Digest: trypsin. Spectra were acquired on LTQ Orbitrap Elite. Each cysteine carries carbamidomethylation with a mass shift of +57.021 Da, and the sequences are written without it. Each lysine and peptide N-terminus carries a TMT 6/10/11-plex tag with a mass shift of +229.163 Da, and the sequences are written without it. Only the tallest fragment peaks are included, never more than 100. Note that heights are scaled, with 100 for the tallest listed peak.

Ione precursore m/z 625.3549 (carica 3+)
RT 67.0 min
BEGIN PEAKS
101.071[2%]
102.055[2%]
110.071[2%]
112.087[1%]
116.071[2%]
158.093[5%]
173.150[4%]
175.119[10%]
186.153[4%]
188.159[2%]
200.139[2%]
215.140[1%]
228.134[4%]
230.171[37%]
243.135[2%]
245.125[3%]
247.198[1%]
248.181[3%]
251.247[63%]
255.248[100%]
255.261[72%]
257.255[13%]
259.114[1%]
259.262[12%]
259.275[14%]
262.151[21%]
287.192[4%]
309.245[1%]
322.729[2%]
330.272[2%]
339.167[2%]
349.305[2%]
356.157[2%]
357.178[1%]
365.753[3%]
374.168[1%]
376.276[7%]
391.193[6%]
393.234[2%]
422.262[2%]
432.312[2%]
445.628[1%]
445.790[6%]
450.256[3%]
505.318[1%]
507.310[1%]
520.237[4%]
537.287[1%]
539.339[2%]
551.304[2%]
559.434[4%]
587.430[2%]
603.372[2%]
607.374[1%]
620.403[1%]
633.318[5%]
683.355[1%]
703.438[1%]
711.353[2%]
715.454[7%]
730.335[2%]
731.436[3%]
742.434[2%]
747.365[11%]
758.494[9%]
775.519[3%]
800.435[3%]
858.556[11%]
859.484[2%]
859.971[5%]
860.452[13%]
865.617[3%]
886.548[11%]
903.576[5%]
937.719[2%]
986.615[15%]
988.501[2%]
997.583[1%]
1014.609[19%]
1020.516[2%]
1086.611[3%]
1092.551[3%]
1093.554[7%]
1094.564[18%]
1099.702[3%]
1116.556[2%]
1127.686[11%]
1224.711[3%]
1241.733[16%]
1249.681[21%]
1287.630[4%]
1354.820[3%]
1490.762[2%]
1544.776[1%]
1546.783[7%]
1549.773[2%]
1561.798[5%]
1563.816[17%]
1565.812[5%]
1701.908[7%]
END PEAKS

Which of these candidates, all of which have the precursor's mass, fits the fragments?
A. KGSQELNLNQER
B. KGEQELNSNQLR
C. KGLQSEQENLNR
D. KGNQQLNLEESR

D, i.e. KGNQQLNLEESR.

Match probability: 99%
Interpreted peaks: 101.071 = immonium Q; 102.055 = immonium E; 112.087 = immonium R-NH3; 158.093 = y1-NH3; 175.119 = y1; 230.171 = tag ion; 245.125 = y2-NH3; 262.151 = y2; 322.729 = b2 2+; 339.167 = int(NLE-H2O); 357.178 = int(NLE); 374.168 = y3-NH3; 391.193 = y3; 520.237 = y4; 559.434 = a1; 587.430 = b1; 633.318 = y5; 730.335 = y6-NH3; 742.434 = b9 2+; 747.365 = y6; 758.494 = b3; 858.556 = a4; 860.452 = y7; 886.548 = b4; 986.615 = a5; 988.501 = y8; 997.583 = b5-NH3; 1014.609 = b5; 1099.702 = a6; 1116.556 = y9; 1127.686 = b6; 1224.711 = b7-NH3; 1241.733 = b7; 1287.630 = y11; 1354.820 = b8